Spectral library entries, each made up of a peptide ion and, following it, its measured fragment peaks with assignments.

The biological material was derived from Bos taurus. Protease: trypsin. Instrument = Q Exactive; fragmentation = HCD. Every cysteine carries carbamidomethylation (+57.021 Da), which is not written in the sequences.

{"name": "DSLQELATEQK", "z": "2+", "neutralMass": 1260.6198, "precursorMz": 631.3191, "productMz": [147.11, 159.11, 173.13, 175.12, 197.13, 201.09, 201.12, 203.07, 213.03, 215.14, 217.42, 217.44, 225.12, 242.15, 243.13, 244.09, 244.17, 258.15, 261.16, 275.17, 298.14, 303.99, 386.20, 389.24, 429.25, 464.74, 505.26, 573.25, 576.30, 608.34, 673.37, 689.38, 808.43, 818.43, 819.42, 929.47, 946.49, 963.44, 1059.57, 1223.53], "intensity": [0.53, 0.29, 0.20, 0.20, 0.23, 0.19, 0.18, 0.29, 0.22, 0.65, 0.89, 0.20, 0.23, 0.32, 0.22, 0.18, 0.25, 0.37, 0.18, 0.28, 0.49, 0.37, 0.23, 0.21, 0.43, 0.27, 0.39, 0.19, 0.70, 0.41, 0.50, 0.63, 0.35, 1.00, 0.26, 0.56, 0.57, 0.25, 0.18, 0.19], "ann": ["y(1)", "", "int SL-CO", "", "", "", "int SL", "b(2)", "", "int EL-CO", "", "", "int EL-H2O", "int LQ", "int EL", "", "", "y(2)-NH3", "", "y(2)", "b(3)-H2O", "", "y(3)-H2O", "", "", "y(8)-H2O(2+)", "y(4)", "b(5)", "y(5)", "", "", "y(6)", "", "y(7)", "", "y(8)-NH3", "y(8)", "", "y(9)", ""]}
Match confidence: near certain